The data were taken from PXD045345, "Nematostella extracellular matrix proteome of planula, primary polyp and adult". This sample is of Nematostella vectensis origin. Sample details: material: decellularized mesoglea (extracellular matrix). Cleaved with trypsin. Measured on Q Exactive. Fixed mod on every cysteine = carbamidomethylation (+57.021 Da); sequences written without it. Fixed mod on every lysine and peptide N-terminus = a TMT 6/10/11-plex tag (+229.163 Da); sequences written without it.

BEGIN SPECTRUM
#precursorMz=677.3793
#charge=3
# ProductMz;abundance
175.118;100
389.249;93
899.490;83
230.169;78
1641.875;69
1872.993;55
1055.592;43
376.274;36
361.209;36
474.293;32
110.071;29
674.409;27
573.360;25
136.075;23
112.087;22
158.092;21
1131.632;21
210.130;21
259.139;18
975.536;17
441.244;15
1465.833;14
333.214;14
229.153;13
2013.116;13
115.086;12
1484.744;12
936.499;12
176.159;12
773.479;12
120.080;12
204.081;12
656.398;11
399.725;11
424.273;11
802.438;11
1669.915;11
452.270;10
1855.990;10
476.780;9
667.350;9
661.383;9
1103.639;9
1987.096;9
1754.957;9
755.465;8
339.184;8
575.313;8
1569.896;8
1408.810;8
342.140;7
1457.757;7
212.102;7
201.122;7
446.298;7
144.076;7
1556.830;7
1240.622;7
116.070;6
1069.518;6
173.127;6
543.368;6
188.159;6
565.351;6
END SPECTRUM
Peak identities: y1 +R at 175.118, y3 +LT at 389.249, y5 +AD at 575.313, y8 +GGI at 802.438, y9 +P at 899.490, y10 +R at 1055.592, y14 at 1457.757, y15 +V at 1556.830, y16 +I at 1669.915, b1 +M at 361.209, b2 +I at 474.293, b3 +V at 573.360, b4 +T at 674.409, b5 +V at 773.479, b7 +SD at 975.536, b8 +R at 1131.632, b14 at 1641.875, b15 +L at 1754.957, b16 +T at 1855.990, y1-NH3 at 158.092, y2-NH3 at 259.139, y9-H2O++ at 441.244, y12-NH3 at 1240.622, b4-H2O at 656.398, b5-H2O at 755.465, a1 at 333.214, a2 at 446.298, a8 at 1103.639, int. VT-CO at 173.127, int. VT at 201.122, int. PGG at 212.102, immonium R-NH3 at 112.087, intact tag at 230.169
Match: MIVTVSDRPGGIADLTR, 99%
Modifications: only the fixed ones | Chemical formula: C84[13C]4H153N24[15N]O27S | Precursor mass error: -1.6 ppm | Explained intensity: 67% | Backbone bonds with an ion: 12 of 16 | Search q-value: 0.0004 | Protein's organism: Nematostella vectensis | Precursor neutral mass: 2029.116 Da | Order not shown by the fragments: S6-D7, G10-I12, A13-D14